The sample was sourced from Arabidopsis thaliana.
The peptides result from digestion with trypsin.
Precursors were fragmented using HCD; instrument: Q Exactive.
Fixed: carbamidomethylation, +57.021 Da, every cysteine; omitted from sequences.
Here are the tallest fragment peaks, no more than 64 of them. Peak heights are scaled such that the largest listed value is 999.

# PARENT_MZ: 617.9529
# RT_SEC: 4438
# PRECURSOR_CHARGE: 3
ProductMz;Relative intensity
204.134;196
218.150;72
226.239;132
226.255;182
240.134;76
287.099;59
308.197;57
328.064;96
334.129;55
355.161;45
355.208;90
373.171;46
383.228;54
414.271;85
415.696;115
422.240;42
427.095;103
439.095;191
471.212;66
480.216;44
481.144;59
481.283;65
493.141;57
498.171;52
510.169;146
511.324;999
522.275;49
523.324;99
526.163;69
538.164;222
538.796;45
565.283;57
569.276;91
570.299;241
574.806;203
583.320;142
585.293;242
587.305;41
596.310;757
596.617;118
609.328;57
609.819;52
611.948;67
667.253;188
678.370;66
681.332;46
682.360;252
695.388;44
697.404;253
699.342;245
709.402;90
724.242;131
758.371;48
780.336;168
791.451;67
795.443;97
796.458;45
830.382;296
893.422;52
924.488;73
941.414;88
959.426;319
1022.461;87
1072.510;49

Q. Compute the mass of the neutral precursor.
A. 1850.837 Da, obtained as 3 × (m/z − 1.00728).

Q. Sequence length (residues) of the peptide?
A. Number of residues: 15.

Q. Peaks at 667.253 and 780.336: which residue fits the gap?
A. It works out to 113.083, which fits leucine or isoleucine (L/I) (residue mass 113.084).

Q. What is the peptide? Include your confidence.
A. {"[Gln->pyro-Glu]-QKS[Phospho]LM[Oxidation]LLEMESQHAK": "99%"}

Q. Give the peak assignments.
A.
218.150	y(2)
240.134	b(2)
334.129	b(5) 2+
355.208	y(3)
415.696	y(7) 2+
422.240	b(4)-H3PO4
471.212	y(8)-H2O 2+
480.216	y(8) 2+
569.276	b(5)-H3PO4
570.299	y(5)
585.293	prec-H3PO4 3+
596.617	prec-CH4SO 3+
611.948	prec-H2O 3+
667.253	b(5)
681.332	y(6)-H2O
682.360	b(6)-H3PO4
699.342	y(6)
780.336	b(6)
795.443	b(7)-H3PO4
830.382	y(7)
893.422	b(7)
924.488	b(8)-H3PO4
941.414	y(8)-H2O
959.426	y(8)
1022.461	b(8)
1072.510	y(9)